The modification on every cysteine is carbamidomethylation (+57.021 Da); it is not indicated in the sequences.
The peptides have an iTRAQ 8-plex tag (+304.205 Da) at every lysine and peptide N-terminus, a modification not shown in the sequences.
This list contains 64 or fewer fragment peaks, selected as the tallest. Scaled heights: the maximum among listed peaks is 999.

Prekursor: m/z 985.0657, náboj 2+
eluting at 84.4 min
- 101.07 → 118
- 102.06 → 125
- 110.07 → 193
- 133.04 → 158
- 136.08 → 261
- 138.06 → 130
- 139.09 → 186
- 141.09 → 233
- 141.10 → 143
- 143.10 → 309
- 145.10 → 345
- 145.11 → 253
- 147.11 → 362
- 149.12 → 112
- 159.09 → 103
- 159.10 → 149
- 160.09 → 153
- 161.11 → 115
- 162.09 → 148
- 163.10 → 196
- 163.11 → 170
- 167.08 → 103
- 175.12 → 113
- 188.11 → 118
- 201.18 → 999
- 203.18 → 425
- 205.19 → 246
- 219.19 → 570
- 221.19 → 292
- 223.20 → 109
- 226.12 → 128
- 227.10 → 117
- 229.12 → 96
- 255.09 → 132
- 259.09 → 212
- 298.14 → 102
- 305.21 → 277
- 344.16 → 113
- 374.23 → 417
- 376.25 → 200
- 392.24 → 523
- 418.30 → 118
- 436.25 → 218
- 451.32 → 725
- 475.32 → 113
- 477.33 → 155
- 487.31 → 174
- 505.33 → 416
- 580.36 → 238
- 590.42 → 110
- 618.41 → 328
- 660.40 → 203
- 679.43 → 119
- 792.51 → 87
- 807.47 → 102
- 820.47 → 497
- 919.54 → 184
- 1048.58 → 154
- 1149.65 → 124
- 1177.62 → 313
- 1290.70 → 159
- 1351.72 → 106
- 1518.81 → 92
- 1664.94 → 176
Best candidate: SLLSDVEELVEK (confident, 99%)
Theoretical neutral mass: 1968.1240 Da; Precursor mass error: -3.7 ppm; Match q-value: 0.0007; Observed mass: 1968.117 Da
Ion assignments: 102.06 imm E; 305.21 intact tag; 392.24 b1; 451.32 y1; 477.33 a2; 487.31 b2-H2O; 505.33 b2; 580.36 y2; 590.42 a3; 618.41 b3; 679.43 y3; 792.51 y4; 820.47 b5; 919.54 b6; 1048.58 b7; 1149.65 y7; 1177.62 b8; 1290.70 b9; 1351.72 y9; 1518.81 b11

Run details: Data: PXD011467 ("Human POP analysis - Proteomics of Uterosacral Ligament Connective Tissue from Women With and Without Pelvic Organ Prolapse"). The biological source of the sample is Homo sapiens. Sample details: material: uterosacral ligament connective tissue. Protease used: trypsin. Spectra were acquired on Q Exactive.